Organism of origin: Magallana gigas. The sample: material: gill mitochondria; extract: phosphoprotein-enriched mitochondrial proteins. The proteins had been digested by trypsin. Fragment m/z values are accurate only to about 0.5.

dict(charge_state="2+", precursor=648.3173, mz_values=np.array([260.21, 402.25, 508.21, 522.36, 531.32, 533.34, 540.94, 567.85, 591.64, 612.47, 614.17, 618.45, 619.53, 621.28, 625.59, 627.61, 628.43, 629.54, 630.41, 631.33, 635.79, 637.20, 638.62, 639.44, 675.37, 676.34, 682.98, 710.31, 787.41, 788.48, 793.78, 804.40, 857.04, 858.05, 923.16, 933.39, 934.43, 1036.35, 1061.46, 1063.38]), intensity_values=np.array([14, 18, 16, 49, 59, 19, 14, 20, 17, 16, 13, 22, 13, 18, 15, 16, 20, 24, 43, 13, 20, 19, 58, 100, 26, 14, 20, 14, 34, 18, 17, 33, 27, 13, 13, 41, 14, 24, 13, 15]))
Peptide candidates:
* YAQEEC[Carbamidomethyl]AAILK, almost certain, 99%
Chemical formula: C56H90N14O19S; Theoretical neutral mass: 1294.6227 Da; Precursor mass error: -2.1 ppm; Backbone bonds with an ion: 6 of 10; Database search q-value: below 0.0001; Precursor neutral mass: 1294.620 Da
Matched peaks:
260.21: y2
522.36: y9-H2O 2+
531.32: y9 2+
621.28: b5
639.44: parent-H2O 2+
675.37: y6
676.34: y6 M+1
787.41: y7-NH3
788.48: y7-NH3 M+1
804.40: y7
923.16: b8
933.39: y8
934.43: y8 M+1
1036.35: b9
1061.46: y9